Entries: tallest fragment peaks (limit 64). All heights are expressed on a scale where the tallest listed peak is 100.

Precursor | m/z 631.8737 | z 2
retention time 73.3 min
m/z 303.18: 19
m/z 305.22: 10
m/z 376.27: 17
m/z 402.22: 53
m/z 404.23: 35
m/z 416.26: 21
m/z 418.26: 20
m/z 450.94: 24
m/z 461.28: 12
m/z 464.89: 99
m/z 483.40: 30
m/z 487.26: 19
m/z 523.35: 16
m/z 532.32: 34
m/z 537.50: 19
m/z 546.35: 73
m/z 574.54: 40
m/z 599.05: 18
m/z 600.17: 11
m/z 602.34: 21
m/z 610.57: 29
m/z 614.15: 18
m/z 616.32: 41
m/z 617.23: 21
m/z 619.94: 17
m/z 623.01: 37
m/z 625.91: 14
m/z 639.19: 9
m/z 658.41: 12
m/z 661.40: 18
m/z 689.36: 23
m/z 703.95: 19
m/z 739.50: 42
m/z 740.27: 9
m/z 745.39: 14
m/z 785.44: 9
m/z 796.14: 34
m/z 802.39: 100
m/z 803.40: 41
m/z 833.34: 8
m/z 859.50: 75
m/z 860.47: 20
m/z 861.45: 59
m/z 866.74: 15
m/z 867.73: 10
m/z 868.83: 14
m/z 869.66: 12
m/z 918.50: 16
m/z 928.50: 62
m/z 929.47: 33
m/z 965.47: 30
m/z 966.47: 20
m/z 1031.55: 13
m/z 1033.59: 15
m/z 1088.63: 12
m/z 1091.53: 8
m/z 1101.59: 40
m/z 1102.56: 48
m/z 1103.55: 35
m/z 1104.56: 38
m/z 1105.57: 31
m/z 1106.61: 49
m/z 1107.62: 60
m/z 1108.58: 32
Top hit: [TMTpro]-VGISAEGLGR
Confidence: 0.99
Competing matches: none found
Elemental formula: C48[13C]7H96N14[15N]2O17
Theoretical neutral mass: 1261.7315 Da
Explained intensity: 34%
Bonds covered: 8 of 9
Protein match: Synaptotagmin-6 (Syt6, Q62746)
Location: 468-477
Protein's organism: Rattus norvegicus
Matched peaks: 402.22 (y4), 602.34 (y6 +AE), 689.36 (y7 +S), 802.39 (y8 +I), 859.50 (y9 +G), 404.23 (b1 +[TMTpro]-V), 461.28 (b2 +G), 661.40 (b4 +IS), 861.45 (b6 +AE), 918.50 (b7 +G), 1031.55 (b8 +L), 1088.63 (b9 +G), 376.27 (a1), 546.35 (a3), 623.01 (prec-H2O^2), 803.40 (y8 13C), 860.47 (y9 13C)

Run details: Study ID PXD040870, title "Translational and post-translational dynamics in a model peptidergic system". The biological source of the sample is Rattus norvegicus. Sample details: strain: Sprague Dawley; material: supraoptic nucleus (neuronal cell bodies); group: treatments mixed within TMT plex: control and 48 h water deprivation; fraction: 12. Cleavage enzyme: trypsin. Which instrument and fragmentation? Orbitrap Fusion Lumos and CID. MS2 resolution: low (0.5 m/z tolerance).